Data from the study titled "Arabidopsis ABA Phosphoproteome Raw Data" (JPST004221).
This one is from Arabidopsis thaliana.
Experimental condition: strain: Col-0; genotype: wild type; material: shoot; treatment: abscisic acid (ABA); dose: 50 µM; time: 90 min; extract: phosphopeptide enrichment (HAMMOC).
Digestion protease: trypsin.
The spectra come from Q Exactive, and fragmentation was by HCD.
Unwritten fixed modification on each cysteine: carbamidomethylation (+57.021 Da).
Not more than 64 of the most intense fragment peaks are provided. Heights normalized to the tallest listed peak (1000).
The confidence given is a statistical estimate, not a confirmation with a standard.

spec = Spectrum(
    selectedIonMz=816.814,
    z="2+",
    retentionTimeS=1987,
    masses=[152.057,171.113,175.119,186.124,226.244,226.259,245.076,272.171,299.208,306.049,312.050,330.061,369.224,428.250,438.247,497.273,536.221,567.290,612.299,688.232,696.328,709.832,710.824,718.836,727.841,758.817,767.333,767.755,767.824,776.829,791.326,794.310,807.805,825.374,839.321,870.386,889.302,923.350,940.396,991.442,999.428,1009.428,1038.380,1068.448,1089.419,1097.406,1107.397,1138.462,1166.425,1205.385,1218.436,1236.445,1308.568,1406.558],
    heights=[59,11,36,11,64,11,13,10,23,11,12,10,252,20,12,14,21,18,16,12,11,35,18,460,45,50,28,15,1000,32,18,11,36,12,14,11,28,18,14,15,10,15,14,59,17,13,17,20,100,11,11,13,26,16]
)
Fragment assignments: 175.119: y1, 272.171: y2, 369.224: y3, 536.221: y4, 794.310: y6, 923.350: y7, 1038.380: y8, 1205.385: y9, 186.124: b2, 299.208: b3, 428.250: b4, 839.321: b7, 1097.406: b9, 438.247: y4-H3PO4, 567.290: y5-H3PO4, 696.328: y6-H3PO4, 825.374: y7-H3PO4, 940.396: y8-H3PO4, 1107.397: y9-H3PO4, 1236.445: y10-H3PO4, 1406.558: y12-H3PO4, 497.273: b5-H3PO4, 612.299: b6-H3PO4, 870.386: b8-H3PO4, 999.428: b9-H3PO4, 1166.425: b10-H3PO4, 767.824: precursor-H3PO4++, 807.805: precursor-H2O++, 171.113: internal-GI, 245.076: internal-DE
Hits:
  KGIES(+79.97)DEEES(+79.97)PPR (high)
Modified residues: phosphorylation on S5 and phosphorylation on S10 | Theoretical neutral mass: 1631.6117 Da | Share of listed intensity explained: 62% | Bond coverage: 10 of 12 | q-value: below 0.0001